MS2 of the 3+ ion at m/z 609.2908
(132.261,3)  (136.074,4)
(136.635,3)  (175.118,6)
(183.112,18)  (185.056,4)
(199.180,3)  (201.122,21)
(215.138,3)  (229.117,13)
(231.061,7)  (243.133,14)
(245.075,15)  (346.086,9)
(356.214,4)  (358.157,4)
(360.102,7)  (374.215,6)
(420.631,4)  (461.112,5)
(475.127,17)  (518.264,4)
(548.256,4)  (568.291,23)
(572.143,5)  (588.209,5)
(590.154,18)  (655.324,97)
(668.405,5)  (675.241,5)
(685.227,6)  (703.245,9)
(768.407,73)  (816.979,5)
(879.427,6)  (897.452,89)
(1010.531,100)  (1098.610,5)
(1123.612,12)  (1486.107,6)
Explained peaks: 175.118 y1 +R; 374.215 y4 +AGA; 568.291 y6 +GH; 655.324 y7 +S; 768.407 y8 +I; 897.452 y9 +E; 1010.531 y10 +L; 1123.612 y11 +I; 229.117 b2 +ID; 703.245 b6; 685.227 b6-H2O; 201.122 a2; 675.241 a6; 215.138 internal EI-CO; 231.061 internal DD; 243.133 internal EI; 245.075 internal DE; 346.086 internal DDD; 356.214 internal EIL; 358.157 internal DEI; 360.102 internal DDE; 461.112 internal DDDD; 475.127 internal DDDE
Peptide matches:
1) IDDDDEILEISGHAGAR	99%
PTMs: none
Calculated monoisotopic mass: 1824.8490 Da
Matched intensity: 84%
Backbone bonds with an ion: 9 of 16
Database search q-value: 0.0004
Order taken from the database: I1-D2, D3-E6, G12-H13, A14-A16

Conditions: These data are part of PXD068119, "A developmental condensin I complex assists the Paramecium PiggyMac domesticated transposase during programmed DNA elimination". Sample species: Paramecium tetraurelia. Cleaved with trypsin. Mass spectrometer: timsTOF Pro 2.